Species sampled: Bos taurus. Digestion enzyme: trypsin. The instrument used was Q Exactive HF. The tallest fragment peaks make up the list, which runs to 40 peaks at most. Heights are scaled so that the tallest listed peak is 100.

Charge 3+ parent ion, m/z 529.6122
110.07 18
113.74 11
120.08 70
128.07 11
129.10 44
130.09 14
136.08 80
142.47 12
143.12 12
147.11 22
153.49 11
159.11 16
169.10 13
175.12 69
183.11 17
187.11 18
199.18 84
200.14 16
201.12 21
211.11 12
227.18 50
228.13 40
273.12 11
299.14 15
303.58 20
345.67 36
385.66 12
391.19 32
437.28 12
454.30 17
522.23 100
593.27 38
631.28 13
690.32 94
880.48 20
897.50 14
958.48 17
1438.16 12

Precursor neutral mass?
Applying (m/z − 1.00728) × 3 yields 1585.815 Da.

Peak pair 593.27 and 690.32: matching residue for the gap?
For a gap of 97.05, the match is proline (P), with residue mass 97.05.

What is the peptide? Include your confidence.
LLLNLSENPAMTDR (99%)

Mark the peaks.
ion	m/z
PA internal	169.10
y1	175.12
LS-H2O internal	183.11
a2	199.18
LN-CO internal	200.14
LS internal	201.12
b2	227.18
LN internal	228.13
y2-NH3	273.12
y6 2+	345.67
y3	391.19
b4-NH3	437.28
b4	454.30
y4	522.23
y5	593.27
y6	690.32
b8-NH3	880.48
b8	897.50

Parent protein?
Armadillo repeat containing 10 (ARMC10, A0ABI0NM64), residues 206 to 219.

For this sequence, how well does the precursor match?
The deviation from the calculated m/z of 529.6117 is +0.9 ppm.

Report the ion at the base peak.
The m/z 522.23 peak is y4, meaning the last 4 residues (MTDR), charge 1+.

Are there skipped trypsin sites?
Zero missed sites.